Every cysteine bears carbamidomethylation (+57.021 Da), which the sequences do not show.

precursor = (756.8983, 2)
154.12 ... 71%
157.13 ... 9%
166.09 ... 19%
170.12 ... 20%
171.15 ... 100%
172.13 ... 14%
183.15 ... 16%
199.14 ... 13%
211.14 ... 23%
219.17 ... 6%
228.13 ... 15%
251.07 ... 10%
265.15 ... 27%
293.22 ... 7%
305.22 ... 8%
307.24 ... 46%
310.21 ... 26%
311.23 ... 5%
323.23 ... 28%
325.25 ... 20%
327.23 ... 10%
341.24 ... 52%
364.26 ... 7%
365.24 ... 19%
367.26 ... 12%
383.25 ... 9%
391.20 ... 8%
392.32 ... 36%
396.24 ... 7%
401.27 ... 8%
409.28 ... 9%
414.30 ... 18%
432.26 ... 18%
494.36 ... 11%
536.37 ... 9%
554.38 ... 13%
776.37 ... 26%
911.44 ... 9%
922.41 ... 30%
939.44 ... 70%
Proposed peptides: {"LNYAQWYPIVVF": "secure"}
Precursor mass error: +0.5 ppm; Intensity explained: 28%; Bonds covered: 6 of 11; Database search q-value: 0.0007; Taxon: Homo sapiens; Measured neutral mass: 1511.782 Da; Residues the ladder does not order: L1-N2, A4-W6, P8-V10
Peaks accounted for: b7 (939.44), b7-NH3 (922.41), y2 (265.15), b6 (776.37), internal-PIV (310.21), y1 (166.09), b2 (228.13), internal-PIVV (409.28), a7 (911.44), b3 (391.20)

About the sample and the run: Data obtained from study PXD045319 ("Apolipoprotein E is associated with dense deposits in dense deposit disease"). The material is from Homo sapiens. FFPE kidney sections; glomeruli laser-microdissected, heat-extracted in Tris/zwittergent, reduced (TCEP), alkylated, trypsin/LysC digested; nanoLC C18 80-min gradient, DDA on Orbitrap Exploris 480 or Q Exactive HF. Sample conditions: material: laser-microdissected glomeruli (FFPE kidney biopsy); clinical group: dense deposit disease. Proteins were proteolysed with trypsin.